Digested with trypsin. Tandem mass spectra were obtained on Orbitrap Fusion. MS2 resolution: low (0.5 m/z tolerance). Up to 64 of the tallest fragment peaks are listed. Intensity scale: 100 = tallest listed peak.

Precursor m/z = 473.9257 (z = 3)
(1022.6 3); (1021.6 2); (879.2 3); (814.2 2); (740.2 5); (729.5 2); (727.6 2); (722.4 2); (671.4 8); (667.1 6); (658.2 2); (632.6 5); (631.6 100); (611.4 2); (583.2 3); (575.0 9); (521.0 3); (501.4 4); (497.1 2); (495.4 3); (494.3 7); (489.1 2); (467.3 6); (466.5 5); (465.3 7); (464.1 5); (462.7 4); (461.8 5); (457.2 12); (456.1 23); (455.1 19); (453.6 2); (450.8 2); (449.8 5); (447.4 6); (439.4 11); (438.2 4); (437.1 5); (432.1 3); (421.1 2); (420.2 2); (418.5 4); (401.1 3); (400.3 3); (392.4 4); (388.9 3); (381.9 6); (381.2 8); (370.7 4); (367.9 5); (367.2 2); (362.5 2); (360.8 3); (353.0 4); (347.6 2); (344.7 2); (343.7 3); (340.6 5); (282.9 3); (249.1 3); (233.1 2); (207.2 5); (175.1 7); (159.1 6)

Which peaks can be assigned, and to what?
mz,ion
381.2,y3
494.3,y4
575.0,y9^2
631.6,y10^2
667.1,y11^2
400.3,b4
611.4,b6
740.2,b7
370.7,b7^2
439.4,y11-NH3^3 or y11-H2O^3
455.1,b8-H2O^2 or b8-NH3^2
495.4,y4 isotope

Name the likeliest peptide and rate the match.
* SALKPNEWISFK 99%